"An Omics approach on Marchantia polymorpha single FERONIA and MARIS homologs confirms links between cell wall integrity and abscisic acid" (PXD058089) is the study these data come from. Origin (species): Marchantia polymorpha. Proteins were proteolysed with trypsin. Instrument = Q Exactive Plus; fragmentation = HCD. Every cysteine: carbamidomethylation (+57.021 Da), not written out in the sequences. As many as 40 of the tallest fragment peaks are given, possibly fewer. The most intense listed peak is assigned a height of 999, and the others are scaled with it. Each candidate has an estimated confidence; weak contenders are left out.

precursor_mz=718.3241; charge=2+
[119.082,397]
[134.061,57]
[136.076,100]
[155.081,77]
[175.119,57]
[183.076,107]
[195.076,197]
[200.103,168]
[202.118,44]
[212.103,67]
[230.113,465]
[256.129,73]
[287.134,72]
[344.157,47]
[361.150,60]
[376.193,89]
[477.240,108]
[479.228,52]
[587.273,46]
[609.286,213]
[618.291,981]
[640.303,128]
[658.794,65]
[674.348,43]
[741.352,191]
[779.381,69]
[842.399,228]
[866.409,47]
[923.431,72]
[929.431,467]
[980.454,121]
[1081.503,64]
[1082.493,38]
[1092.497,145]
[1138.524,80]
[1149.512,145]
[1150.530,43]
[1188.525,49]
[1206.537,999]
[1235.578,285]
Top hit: TQGGYSTTYTGGSR
Est. probability: 99%
Mods: none | Chemical formula: C59H90N18O24 | Matched intensity: 51% | Bonds covered: 10 of 13 | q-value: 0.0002 | Order not shown by the fragments: T1-Q2, G11-S13
Peak identities:
136.076	imm(Y)
175.119	y1+
202.118	a2+
212.103	b2-H2O+
230.113	b2+
287.134	b3+
344.157	b4+
376.193	y4+
477.240	y5+
640.303	y6+
658.794	y13-H2O++
741.352	y7+
842.399	y8+
929.431	y9+
1092.497	y10+
1149.512	y11+
1188.525	y12-H2O+
1206.537	y12+